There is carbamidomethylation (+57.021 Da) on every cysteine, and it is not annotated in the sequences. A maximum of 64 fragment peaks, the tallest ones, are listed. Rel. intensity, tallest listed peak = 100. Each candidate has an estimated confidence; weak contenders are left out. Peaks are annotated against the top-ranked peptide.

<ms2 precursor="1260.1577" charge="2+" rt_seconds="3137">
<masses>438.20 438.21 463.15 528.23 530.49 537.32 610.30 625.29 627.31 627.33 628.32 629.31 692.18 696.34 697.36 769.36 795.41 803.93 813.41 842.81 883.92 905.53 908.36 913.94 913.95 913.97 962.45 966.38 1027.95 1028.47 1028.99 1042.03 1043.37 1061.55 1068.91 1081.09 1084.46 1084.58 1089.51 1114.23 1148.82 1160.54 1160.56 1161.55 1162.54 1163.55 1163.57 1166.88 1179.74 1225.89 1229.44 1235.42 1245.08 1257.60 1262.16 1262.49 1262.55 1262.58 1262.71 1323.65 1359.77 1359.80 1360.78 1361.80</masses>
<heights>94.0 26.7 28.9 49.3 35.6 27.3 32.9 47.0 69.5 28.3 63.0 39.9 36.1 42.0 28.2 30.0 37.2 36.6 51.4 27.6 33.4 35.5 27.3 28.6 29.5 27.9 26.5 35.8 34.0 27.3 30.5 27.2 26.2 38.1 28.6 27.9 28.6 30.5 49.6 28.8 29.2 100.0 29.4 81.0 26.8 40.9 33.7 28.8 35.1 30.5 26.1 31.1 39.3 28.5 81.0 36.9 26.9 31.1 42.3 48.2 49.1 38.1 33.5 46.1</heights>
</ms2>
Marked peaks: {"y4": 438.20, "y5 +V": 537.32, "y9": 905.53, "y12 +PM[+15.9949]I": 1262.71, "y13 +P": 1359.77, "b5": 528.23, "b6 +V": 627.31, "b8 +SV": 813.41, "b10 +M[+15.9949]E": 1089.51, "b11 +A": 1160.54, "b12 +P": 1257.60, "b7-H2O": 696.34, "b8-H2O": 795.41, "a10": 1061.55}
Candidate: EVVEAVSVM[+15.9949]EAPPM[+15.9949]IVVGLVGYAK
Est. probability: 90%
Competing matches: none
Mods: oxidation on M9 and oxidation on M14; Monoisotopic mass: 2518.3063 Da; Precursor error: -2.2 ppm; Protein: 60S large subunit ribosomal protein uL3 (A0A7L5NVJ1); Residues: 71-94; Measured neutral mass: 2518.301 Da; Order taken from the database: E1-A5, S7-V8, M9-E10, P13-I15, V16-L19, G21-K24

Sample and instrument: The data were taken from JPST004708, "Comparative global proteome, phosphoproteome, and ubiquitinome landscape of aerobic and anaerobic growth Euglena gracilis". Source organism: Euglena gracilis. Sample conditions: strain: NIES-48; material: cells; treatment: aerobic; medium: nitrogen-free modified Cramer-Myers medium pH 3.5; extract: K-epsilon-GG ubiquitin remnant peptide enrichment; method: timsTOF HT, 60 min gradient, DDA. Digestion of the proteins employed trypsin. Expect fragment mass errors of up to 0.5 m/z.